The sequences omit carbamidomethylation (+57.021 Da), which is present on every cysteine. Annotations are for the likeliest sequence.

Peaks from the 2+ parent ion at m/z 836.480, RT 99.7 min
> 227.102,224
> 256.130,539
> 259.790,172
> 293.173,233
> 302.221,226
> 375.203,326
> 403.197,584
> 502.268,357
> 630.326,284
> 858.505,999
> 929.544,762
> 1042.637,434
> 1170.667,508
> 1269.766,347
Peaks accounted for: y7 at 858.505, y8 at 929.544, b4 at 403.197, b3 at 256.130, y9 at 1042.637, b5 at 502.268, y11 at 1269.766, a4 at 375.203, b6 at 630.326
Assignment: SPAFVQLAPLSSK(lac)VR [30%]
Measured neutral mass: 1670.945 Da

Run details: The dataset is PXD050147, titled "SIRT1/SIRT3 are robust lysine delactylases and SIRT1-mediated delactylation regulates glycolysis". Sample source (organism): Homo sapiens. The sample was digested using trypsin. Mass spectrometer: Q Exactive HF. Fragmentation method: HCD.